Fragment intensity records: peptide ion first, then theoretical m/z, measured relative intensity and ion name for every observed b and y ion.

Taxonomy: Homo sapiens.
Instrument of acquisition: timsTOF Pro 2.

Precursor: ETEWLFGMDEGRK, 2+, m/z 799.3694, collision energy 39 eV
1451.626 (49) b12;
1238.599 (92) y10;
1109.461 (70) b9;
939.435 (56) y8;
806.372 (80) b6;
792.367 (88) y7;
735.345 (84) y6;
659.304 (91) b5;
489.278 (63) y4;
360.140 (100) b3

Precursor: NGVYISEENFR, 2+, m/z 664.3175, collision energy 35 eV
1057.495 (54) y8;
894.432 (49) y7;
781.348 (64) y6;
763.362 (69) b7;
565.273 (91) y4;
436.230 (100) y3;
271.140 (69) b3

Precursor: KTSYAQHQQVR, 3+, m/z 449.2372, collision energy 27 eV
866.459 (45) y7;
816.400 (46) b7;
795.422 (90) y6;
667.363 (97) y5;
609.305 (92) y10²⁺;
558.781 (100) y9²⁺;
530.305 (99) y4;
515.265 (82) y8²⁺;
402.246 (71) y3

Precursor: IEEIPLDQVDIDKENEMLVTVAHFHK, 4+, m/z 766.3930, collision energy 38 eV
1554.773 (44) y13;
1289.652 (40) y22²⁺;
1063.041 (38) y18²⁺;
1051.605 (35) y9;
1037.551 (23) b9;
1013.507 (46) y17²⁺;
1006.480 (30) b17²⁺;
955.993 (27) y16²⁺;
938.521 (38) y8;
841.938 (38) y14²⁺;
839.452 (30) y7;
738.405 (25) y6;
639.336 (30) y5;
568.299 (36) y4;
485.261 (47) b4;
469.764 (24) y8²⁺;
431.240 (38) y3;
420.230 (57) y7²⁺;
372.177 (100) b3;
284.172 (51) y2;
243.134 (92) b2

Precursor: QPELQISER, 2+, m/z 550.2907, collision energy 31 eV
874.463 (100) y7;
745.420 (48) y6;
632.336 (69) y5;
504.278 (53) y4;
391.194 (30) y3

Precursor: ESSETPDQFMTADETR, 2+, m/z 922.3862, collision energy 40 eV
1411.616 (38) y12;
1324.536 (6) b12;
1310.568 (54) y11;
1253.499 (69) b11;
1213.515 (81) y10;
1152.451 (43) b10;
1098.488 (62) y9;
1021.411 (68) b9;
970.430 (66) y8;
874.342 (57) b8;
823.361 (73) y7;
746.284 (34) b7;
692.321 (71) y6;
591.273 (7) y5;
534.204 (52) b5;
520.236 (100) y4;
433.157 (58) b4;
405.209 (74) y3;
276.167 (17) y2